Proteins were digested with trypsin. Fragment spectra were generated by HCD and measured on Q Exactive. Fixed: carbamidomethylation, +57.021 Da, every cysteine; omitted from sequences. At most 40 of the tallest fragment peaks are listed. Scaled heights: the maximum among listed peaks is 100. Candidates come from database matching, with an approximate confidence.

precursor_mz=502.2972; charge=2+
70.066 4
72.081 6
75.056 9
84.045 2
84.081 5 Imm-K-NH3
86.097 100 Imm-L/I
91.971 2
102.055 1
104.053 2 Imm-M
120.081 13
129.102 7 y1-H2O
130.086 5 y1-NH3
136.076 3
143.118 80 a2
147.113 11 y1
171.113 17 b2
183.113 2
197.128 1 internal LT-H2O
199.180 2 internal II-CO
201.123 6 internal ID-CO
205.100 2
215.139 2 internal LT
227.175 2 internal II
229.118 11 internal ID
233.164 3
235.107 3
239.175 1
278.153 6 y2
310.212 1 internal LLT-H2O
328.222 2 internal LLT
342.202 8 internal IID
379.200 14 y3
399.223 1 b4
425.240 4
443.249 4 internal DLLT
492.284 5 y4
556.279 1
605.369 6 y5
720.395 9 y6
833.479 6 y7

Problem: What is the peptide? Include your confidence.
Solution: GIIDLLTMK
How sure: firm, 99%
Next best: none